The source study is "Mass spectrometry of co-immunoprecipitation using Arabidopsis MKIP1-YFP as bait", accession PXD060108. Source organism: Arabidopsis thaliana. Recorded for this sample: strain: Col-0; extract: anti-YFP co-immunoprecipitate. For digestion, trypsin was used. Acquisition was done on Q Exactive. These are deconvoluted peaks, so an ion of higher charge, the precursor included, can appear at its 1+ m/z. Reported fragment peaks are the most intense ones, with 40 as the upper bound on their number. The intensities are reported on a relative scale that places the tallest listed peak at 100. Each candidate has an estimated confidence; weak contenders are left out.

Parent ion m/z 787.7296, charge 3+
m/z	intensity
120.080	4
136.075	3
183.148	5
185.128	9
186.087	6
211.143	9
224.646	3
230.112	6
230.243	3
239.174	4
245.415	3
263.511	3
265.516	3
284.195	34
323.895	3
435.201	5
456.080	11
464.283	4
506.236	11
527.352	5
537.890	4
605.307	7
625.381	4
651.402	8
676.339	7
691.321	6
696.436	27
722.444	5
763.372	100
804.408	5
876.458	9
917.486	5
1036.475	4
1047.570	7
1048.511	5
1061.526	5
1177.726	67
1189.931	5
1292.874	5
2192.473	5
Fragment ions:
ion	m/z
y3	435.20
y4	506.24
y5	605.31
b6	651.40
y6	676.34
b7	722.44
y7	763.37
y8	876.46
y10	1061.53
Putative peptide: VPLDILASMADSSGQISAVAMER
Assignment confidence: probable
Formula: C99H169N27O35S2
Theoretical neutral mass: 2360.1716 Da
Explained intensity: 37%
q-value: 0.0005
Stretches of unproven order: V1-L6, S8-S13, G14-Q15, M21-R23